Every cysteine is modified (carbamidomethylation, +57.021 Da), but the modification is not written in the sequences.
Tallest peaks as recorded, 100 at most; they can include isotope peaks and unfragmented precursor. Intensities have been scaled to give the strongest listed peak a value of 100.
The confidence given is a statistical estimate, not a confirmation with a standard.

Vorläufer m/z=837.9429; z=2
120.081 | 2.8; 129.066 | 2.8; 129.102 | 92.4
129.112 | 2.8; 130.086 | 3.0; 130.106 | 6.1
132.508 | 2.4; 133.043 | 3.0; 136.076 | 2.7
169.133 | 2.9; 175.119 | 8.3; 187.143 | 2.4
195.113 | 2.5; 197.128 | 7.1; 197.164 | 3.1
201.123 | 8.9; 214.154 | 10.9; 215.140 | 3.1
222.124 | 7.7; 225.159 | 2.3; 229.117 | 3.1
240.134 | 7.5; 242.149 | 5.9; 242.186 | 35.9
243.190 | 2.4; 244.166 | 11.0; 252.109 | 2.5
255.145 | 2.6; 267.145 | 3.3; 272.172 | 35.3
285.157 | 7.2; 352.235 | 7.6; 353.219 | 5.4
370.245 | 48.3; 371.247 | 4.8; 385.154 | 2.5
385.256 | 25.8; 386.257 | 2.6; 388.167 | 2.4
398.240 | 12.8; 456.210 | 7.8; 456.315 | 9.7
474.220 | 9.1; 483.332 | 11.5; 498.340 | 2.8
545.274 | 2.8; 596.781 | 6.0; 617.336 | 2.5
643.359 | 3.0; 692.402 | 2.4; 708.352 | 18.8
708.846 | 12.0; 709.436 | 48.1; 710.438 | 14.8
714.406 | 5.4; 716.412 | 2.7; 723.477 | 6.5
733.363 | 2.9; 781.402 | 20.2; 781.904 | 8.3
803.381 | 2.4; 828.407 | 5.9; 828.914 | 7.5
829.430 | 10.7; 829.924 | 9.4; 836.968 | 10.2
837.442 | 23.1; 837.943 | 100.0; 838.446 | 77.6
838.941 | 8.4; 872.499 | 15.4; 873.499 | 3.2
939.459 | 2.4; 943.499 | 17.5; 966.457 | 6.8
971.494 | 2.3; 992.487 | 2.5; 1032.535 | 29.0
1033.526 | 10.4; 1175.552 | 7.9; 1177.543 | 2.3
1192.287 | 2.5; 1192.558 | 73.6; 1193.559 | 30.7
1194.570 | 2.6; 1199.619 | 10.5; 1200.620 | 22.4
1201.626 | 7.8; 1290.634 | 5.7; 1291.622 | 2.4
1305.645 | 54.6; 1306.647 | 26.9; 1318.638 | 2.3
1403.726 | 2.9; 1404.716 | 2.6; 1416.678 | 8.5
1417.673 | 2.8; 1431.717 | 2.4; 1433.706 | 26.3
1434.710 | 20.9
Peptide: LKQICCYPNILPR - 0.99
Modifications: only the fixed ones; Monoisotopic mass: 1673.8746 Da; Error: -2.0 ppm; Matched intensity: 66%; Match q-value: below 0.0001; Organism: Nematostella vectensis
Labelled peaks: 129.11 (R immonium), 133.04 (C(cam) immonium), 136.08 (Y immonium), 175.12 (y1), 214.15 (QI-CO internal), 225.16 (b2-NH3), 242.15 (QI internal), 242.19 (b2), 243.19 (b2 13C), 255.15 (y2-NH3), 272.17 (y2), 352.24 (b3-H2O), 353.22 (b3-NH3), 370.25 (b3), 371.25 (b3 13C), 385.26 (y3), 386.26 (y3 13C), 483.33 (b4), 498.34 (y4), 596.78 (y9²⁺), 643.36 (b5), 709.44 (y6), 710.44 (y6 13C), 781.40 (y12²⁺), 781.90 (y12²⁺ 13C), 829.43 (prec-NH3²⁺), 837.94 (prec²⁺), 838.45 (prec²⁺ 13C), 838.94 (prec²⁺ 13C2), 872.50 (y7), 873.50 (y7 13C), 966.46 (b7), 1032.54 (y8), 1177.54 (b9), 1192.56 (y9), 1193.56 (y9 13C), 1194.57 (y9 13C2), 1290.63 (b10), 1305.65 (y10), 1306.65 (y10 13C), 1403.73 (b11), 1416.68 (y11-NH3), 1417.67 (y11-NH3 13C), 1433.71 (y11), 1434.71 (y11 13C)

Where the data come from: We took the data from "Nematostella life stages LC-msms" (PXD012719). The sample comes from Nematostella vectensis. Digestion was done with trypsin. The measurements used Q Exactive as the mass spectrometer and HCD for fragmentation.